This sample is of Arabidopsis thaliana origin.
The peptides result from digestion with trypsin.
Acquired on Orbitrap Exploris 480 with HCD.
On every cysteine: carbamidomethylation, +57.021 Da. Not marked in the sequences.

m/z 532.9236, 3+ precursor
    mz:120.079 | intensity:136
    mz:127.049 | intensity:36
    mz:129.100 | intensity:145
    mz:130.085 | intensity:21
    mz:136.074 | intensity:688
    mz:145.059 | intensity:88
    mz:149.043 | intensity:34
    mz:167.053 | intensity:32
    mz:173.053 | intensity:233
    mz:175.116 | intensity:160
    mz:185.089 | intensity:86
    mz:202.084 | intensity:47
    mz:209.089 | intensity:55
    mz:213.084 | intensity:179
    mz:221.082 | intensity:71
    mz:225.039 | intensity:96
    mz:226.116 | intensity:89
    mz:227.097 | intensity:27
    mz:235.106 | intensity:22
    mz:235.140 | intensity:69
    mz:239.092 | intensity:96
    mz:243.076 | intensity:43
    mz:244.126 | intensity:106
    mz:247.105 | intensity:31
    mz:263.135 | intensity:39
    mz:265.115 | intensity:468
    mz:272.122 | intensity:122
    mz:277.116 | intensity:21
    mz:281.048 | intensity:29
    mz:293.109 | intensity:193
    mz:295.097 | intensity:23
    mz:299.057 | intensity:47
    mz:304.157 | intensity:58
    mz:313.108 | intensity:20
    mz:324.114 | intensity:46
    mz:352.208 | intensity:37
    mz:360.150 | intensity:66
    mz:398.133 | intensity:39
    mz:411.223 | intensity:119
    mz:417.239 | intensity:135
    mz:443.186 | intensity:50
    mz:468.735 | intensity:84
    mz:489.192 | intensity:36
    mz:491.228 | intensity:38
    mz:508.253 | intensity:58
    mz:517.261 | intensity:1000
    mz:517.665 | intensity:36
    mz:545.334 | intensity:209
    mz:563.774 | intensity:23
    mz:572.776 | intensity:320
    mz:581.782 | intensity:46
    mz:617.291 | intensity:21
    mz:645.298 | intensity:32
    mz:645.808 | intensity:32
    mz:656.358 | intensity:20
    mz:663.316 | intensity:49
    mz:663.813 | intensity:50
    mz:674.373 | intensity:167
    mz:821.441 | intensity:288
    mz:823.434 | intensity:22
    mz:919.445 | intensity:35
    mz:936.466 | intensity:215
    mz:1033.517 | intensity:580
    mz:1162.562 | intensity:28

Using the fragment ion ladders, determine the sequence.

Precursor neutral mass is 1595.749 Da (m/z 532.9236, charge state 3+).

y ladder, starting at 19.018 for water plus a proton, read from the C-terminus:
y1 175.116: +156.098 = R
y2 304.157: +129.041 = E
y3 417.239: +113.082 = L/I
y4 545.334: +128.095 = K
y5 674.373: +129.039 = E
y6 821.441: +147.068 = F
y7 936.466: +115.025 = D
y8 1033.517: +97.051 = P
y9 1162.562: +129.045 = E
From the last y ion to the intact peptide (MH+): 434.19 = a gap, left open

Here is the b series, read from the N-terminus and starting from a proton (1.007):
b2 173.053: +172.046 = tentatively D + G, order unknown
b3 272.122: +99.069 = V

b 272.122 plus y 1162.562 differs from the neutral mass plus two protons by 163.08 = Y

So far the sequence reads [172.046]VYEPDFEKLER, with masses in place of the unread parts. Any L could be I.

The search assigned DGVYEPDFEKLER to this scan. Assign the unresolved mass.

DG accounts for the 172.046 gap (calc. 172.048).
Peptide mass: 1595.747 Da (calculated).

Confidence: 99%
Interpreted peaks:
120.079: F immonium
136.074: Y immonium
145.059: a2
173.053: b2
175.116: y1
185.089: internal PD-CO
209.089: internal EP-H2O
213.084: internal PD
227.097: internal EP
235.140: internal VY-CO
244.126: a3
263.135: internal VY
265.115: internal YE-CO
272.122: b3
277.116: internal FE
293.109: internal YE
304.157: y2
360.150: internal PDF
411.223: y6++
417.239: y3
468.735: y7++
489.192: internal EPDF
508.253: y8-H2O++
517.261: y8++
545.334: y4
572.776: y9-H2O++
581.782: y9++
656.358: y5-H2O
663.316: y10++
663.813: y10++ iso1
674.373: y5
821.441: y6
919.445: y7-NH3
936.466: y7
1033.517: y8
1162.562: y9